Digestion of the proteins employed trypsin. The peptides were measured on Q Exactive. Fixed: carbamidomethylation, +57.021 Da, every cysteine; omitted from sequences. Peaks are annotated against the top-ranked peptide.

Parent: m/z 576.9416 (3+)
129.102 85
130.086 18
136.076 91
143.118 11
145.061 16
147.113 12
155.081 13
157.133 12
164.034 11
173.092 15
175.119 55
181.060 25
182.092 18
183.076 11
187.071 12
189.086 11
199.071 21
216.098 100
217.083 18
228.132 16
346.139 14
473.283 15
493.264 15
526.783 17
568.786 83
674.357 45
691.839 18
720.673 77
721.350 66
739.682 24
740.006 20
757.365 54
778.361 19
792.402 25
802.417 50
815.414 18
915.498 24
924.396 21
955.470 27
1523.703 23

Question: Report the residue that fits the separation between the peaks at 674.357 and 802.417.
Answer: They sit 128.060 apart, and that matches glutamine (Q) (residue mass 128.059).

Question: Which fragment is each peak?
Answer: 175.12 y1 | 199.07 b2-NH3 | 216.10 b2 | 473.28 y4 | 526.78 y9 2+ | 674.36 y6 | 691.84 y13 2+ | 757.37 y14 2+ | 802.42 y7 | 915.50 y8

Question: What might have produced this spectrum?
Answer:
- SQMGESGHLQSNAVQR [99%]

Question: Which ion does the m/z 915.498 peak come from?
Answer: m/z 915.498 is y8: the last 8 residues (LQSNAVQR), charge 1+.